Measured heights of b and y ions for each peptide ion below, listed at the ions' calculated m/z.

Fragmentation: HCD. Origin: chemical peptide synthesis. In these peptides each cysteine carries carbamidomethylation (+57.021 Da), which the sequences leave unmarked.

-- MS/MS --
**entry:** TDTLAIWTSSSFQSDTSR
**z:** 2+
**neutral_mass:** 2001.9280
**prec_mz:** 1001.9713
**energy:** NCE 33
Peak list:
mz[175.12] = 118 y1,
mz[217.08] = 180 b2,
mz[262.15] = 34 y2,
mz[318.13] = 312 b3,
mz[363.20] = 295 y3,
mz[431.21] = 147 b4,
mz[478.23] = 33 y4,
mz[502.25] = 625 b5,
mz[565.26] = 137 y5,
mz[615.33] = 134 b6,
mz[693.32] = 101 y6,
mz[801.41] = 39 b7,
mz[840.38] = 145 y7,
mz[927.42] = 208 y8,
mz[1014.45] = 267 y9,
mz[1101.48] = 517 y10,
mz[1202.53] = 854 y11,
mz[1388.61] = 1000 y12,
mz[1501.69] = 257 y13,
mz[1572.73] = 101 y14

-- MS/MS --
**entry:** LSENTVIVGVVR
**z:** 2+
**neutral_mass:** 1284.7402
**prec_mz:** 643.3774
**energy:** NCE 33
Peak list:
mz[175.12] = 318 y1,
mz[201.12] = 301 b2,
mz[274.19] = 89 y2,
mz[330.17] = 65 b3,
mz[430.28] = 481 y4,
mz[444.21] = 74 b4,
mz[529.35] = 569 y5,
mz[545.26] = 48 b5,
mz[642.43] = 1000 y6,
mz[644.33] = 38 b6,
mz[741.50] = 617 y7,
mz[842.55] = 405 y8,
mz[956.59] = 390 y9,
mz[1085.63] = 194 y10,
mz[1172.66] = 133 y11

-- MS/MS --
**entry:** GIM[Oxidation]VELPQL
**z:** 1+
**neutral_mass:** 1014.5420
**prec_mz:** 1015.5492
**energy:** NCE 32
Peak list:
mz[171.11] = 58 b2,
mz[260.16] = 99 y2,
mz[318.15] = 737 b3,
mz[357.21] = 1000 y3,
mz[417.22] = 250 b4,
mz[470.30] = 181 y4,
mz[546.26] = 434 b5,
mz[659.34] = 137 b6

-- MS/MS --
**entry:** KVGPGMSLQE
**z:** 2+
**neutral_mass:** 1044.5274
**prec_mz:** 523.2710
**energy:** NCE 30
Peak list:
mz[148.06] = 973 y1,
mz[228.17] = 121 b2,
mz[276.12] = 403 y2,
mz[285.19] = 115 b3,
mz[329.17] = 145 b7++,
mz[382.24] = 15 b4,
mz[385.72] = 65 b8++,
mz[389.20] = 37 y3,
mz[439.27] = 53 b5,
mz[449.74] = 80 b9++,
mz[476.24] = 36 y4,
mz[570.31] = 389 b6,
mz[657.34] = 583 b7,
mz[761.35] = 48 y7,
mz[770.42] = 1000 b8,
mz[818.37] = 107 y8,
mz[898.48] = 521 b9

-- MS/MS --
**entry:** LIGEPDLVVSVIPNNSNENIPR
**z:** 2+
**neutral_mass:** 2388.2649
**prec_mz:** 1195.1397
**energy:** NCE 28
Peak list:
mz[175.12] = 13 y1,
mz[227.18] = 46 b2,
mz[272.17] = 166 y2,
mz[284.20] = 30 b3,
mz[413.24] = 57 b4,
mz[499.30] = 28 y4,
mz[625.32] = 55 b6,
mz[628.34] = 11 y5,
mz[738.40] = 73 b7,
mz[742.38] = 13 y6,
mz[829.42] = 23 y7,
mz[837.47] = 156 b8,
mz[936.54] = 99 b9,
mz[943.46] = 21 y8,
mz[989.02] = 42 y18++,
mz[1023.57] = 38 b10,
mz[1057.50] = 21 y9,
mz[1082.06] = 9 y20++,
mz[1122.64] = 73 b11,
mz[1154.55] = 1000 y10,
mz[1235.72] = 69 b12,
mz[1267.64] = 312 y11,
mz[1366.71] = 86 y12,
mz[1453.74] = 295 y13,
mz[1552.81] = 218 y14,
mz[1651.88] = 60 y15,
mz[1764.96] = 10 y16,
mz[1977.04] = 23 y18

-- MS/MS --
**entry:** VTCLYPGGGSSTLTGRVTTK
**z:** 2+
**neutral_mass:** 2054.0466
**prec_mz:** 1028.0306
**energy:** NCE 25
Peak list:
mz[248.16] = 46 y2,
mz[361.15] = 168 b3,
mz[474.24] = 242 b4,
mz[637.30] = 257 b5,
mz[661.40] = 33 y6,
mz[709.88] = 450 y15++,
mz[762.45] = 42 y7,
mz[791.42] = 141 y16++,
mz[847.96] = 58 y17++,
mz[875.53] = 39 y8,
mz[904.45] = 48 b18++,
mz[927.97] = 122 y18++,
mz[978.50] = 33 y19++,
mz[1207.66] = 37 y12,
mz[1321.71] = 40 y14,
mz[1418.76] = 1000 y15,
mz[1581.82] = 159 y16

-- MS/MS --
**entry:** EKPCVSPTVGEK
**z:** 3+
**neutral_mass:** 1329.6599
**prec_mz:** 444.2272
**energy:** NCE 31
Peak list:
mz[147.11] = 193 y1,
mz[216.63] = 10 y4++,
mz[258.14] = 105 b2,
mz[276.16] = 38 y2,
mz[315.68] = 305 y6++,
mz[333.18] = 398 y3,
mz[355.20] = 41 b3,
mz[359.19] = 25 y7++,
mz[432.25] = 396 y4,
mz[528.26] = 41 b10++,
mz[533.29] = 365 y5,
mz[537.27] = 32 y10++,
mz[614.30] = 88 b5,
mz[630.35] = 1000 y6,
mz[701.33] = 39 b6,
mz[717.38] = 225 y7,
mz[816.45] = 24 y8

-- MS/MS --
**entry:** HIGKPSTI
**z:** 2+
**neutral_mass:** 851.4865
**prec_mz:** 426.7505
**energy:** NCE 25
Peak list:
mz[132.10] = 37 y1,
mz[233.15] = 125 y2,
mz[251.15] = 640 b2,
mz[267.16] = 22 b5++,
mz[301.68] = 40 y6++,
mz[310.68] = 28 b6++,
mz[320.18] = 15 y3,
mz[361.20] = 162 b7++,
mz[417.23] = 439 y4,
mz[436.27] = 65 b4,
mz[545.33] = 20 y5,
mz[602.35] = 1000 y6,
mz[620.35] = 78 b6,
mz[715.43] = 504 y7,
mz[721.40] = 31 b7

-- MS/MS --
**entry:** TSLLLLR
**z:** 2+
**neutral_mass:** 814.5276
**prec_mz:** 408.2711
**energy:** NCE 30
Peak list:
mz[175.12] = 159 y1,
mz[189.09] = 313 b2,
mz[257.69] = 9 y4++,
mz[288.20] = 133 y2,
mz[302.17] = 61 b3,
mz[314.23] = 14 y5++,
mz[401.29] = 568 y3,
mz[415.26] = 14 b4,
mz[514.37] = 1000 y4,
mz[627.46] = 942 y5,
mz[714.49] = 340 y6

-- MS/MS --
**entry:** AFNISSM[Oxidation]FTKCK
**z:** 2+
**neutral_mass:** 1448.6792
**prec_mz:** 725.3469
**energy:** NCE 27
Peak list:
mz[147.11] = 68 y1,
mz[219.11] = 319 b2,
mz[307.14] = 294 y2,
mz[333.16] = 917 b3,
mz[435.24] = 143 y3,
mz[446.24] = 128 b4,
mz[502.73] = 31 y8++,
mz[533.27] = 94 b5,
mz[536.29] = 84 y4,
mz[559.27] = 101 y9++,
mz[616.29] = 507 y10++,
mz[683.35] = 120 y5,
mz[689.83] = 136 y11++,
mz[830.39] = 83 y6,
mz[917.42] = 280 y7,
mz[1004.45] = 1000 y8,
mz[1117.54] = 196 y9,
mz[1231.58] = 174 y10

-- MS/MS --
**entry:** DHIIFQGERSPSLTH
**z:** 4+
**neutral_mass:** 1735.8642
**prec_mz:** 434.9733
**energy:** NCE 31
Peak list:
mz[129.07] = 20 y2++,
mz[156.08] = 1000 y1,
mz[240.13] = 15 b4++,
mz[253.09] = 422 b2,
mz[257.12] = 177 y2,
mz[277.65] = 15 y5++,
mz[321.17] = 17 y6++,
mz[366.18] = 748 b3,
mz[370.21] = 30 y3,
mz[399.22] = 36 y7++,
mz[457.24] = 18 y4,
mz[463.74] = 25 y8++,
mz[479.26] = 486 b4,
mz[492.25] = 493 y9++,
mz[548.78] = 48 b9++,
mz[554.29] = 26 y5,
mz[556.28] = 93 y10++,
mz[626.33] = 104 b5,
mz[629.81] = 19 y11++,
mz[641.33] = 32 y6,
mz[684.34] = 44 b12++,
mz[811.41] = 27 b7,
mz[811.43] = 27 y14++,
mz[940.45] = 29 b8